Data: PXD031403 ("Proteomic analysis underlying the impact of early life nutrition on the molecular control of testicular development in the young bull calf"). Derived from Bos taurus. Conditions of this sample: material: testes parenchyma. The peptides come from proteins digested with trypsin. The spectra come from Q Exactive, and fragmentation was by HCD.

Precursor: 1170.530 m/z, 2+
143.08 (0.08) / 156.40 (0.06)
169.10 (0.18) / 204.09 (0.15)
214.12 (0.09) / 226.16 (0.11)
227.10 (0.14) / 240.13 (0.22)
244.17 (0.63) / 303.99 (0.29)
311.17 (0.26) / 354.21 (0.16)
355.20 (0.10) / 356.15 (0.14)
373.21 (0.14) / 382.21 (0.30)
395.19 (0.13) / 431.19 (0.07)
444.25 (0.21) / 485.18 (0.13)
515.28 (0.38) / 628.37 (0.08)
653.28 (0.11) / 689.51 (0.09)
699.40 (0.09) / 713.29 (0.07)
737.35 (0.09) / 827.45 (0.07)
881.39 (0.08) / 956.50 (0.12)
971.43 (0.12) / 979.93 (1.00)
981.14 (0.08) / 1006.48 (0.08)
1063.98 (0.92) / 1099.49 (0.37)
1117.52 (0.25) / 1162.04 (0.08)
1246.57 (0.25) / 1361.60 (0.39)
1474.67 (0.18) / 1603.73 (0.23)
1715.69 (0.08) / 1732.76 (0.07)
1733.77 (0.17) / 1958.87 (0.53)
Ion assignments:
244.17	y2
373.21	y3
444.25	y4
515.28	y5
628.37	y6
699.40	y7
1117.52	y10
1246.57	y11
1361.60	y12
1474.67	y13
1603.73	y14
1732.76	y15
1958.87	y17
979.93	y17++
1063.98	y19++
1099.49	y20++
143.08	b2
214.12	b3
311.17	b4
382.21	b5
737.35	b8
226.16	y2-H2O
355.20	y3-H2O
971.43	y17-NH3++
354.21	a5
169.10	internal AP
227.10	internal PE
240.13	internal AAP
356.15	internal PEE
395.19	internal PAPE
653.28	internal PAPEEE
Best hit: AAAPAPEEELDEC[Carbamidomethyl]EQ[Deamidated]ALAAEPK
Conf.: 85%
Elemental formula: C98H154N24O40S
Monoisotopic mass: 2339.0475 Da
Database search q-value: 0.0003
Measured neutral mass: 2339.045 Da
Order not shown by the fragments: P6-E7, C13-Q15, P21-K22